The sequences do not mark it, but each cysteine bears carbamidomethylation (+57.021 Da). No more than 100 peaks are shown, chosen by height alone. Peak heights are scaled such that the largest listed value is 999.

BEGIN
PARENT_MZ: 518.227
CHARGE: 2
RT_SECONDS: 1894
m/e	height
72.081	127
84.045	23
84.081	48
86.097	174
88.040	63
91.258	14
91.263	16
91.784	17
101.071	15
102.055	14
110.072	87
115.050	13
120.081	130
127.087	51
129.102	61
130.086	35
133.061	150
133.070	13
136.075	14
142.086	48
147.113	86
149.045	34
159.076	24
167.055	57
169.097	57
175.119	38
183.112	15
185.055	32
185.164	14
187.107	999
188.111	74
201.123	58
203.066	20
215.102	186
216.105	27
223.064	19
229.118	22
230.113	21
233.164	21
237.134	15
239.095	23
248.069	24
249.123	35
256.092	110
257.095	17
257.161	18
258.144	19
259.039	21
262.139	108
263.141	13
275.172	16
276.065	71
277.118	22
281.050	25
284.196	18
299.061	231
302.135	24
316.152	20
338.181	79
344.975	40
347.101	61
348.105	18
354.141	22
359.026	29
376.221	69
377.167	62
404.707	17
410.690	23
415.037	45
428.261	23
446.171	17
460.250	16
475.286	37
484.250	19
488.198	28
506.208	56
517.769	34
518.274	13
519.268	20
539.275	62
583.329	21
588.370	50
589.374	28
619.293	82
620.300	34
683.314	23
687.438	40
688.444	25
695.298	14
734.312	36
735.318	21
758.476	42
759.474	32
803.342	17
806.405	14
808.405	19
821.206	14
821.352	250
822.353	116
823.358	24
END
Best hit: DVSDIEDDK
Certainty: confident, 99%
PTMs: none
Formula: C41H66N10O21
Calculated mass: 1034.4404 Da
Matched intensity: 54%
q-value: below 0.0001
Source protein: Hexokinase-2 (Hk2, O08528)
Fragment ions:
a2: 187.107
y7: 821.352
b2: 215.102
L/I immonium: 86.097
V immonium: 72.081
y7 iso1: 822.353
y2: 262.139
y1: 147.113
y5: 619.293
a2 iso1: 188.111
a1: 88.040
y3: 377.167
y1-H2O: 129.102
int(DI-CO): 201.123
y4: 506.208
K-NH3 immonium: 84.081
y6: 734.312
y1-NH3: 130.086
y5 iso1: 620.300
int(SD-H2O): 185.055
y4-H2O: 488.198
b2 iso1: 216.105
y7 iso2: 823.358
b3: 302.135
E-H2O immonium: 84.045
int(DI): 229.118
y6 iso1: 735.318
int(SDI): 316.152
int(SD): 203.066
y7-H2O: 803.342
E immonium: 102.055
y2 iso1: 263.141
Another precursor seems to contribute: DCAVIVTQK (2+), giving y2 275.172, b2 276.065, b3 347.101, y3 376.221, b4 446.171, y4 475.286, y5 588.370, y6 687.438, y7 758.476

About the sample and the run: Sample species: Mus musculus. The sample: material: retina; genotype: wild type; health: healthy; time: postnatal day 38; setting: dark rearing to postnatal day 28, then cyclic light rearing for 9 days; sex: male. Proteolysis was carried out with trypsin. Recorded with HCD fragmentation (instrument: Q Exactive).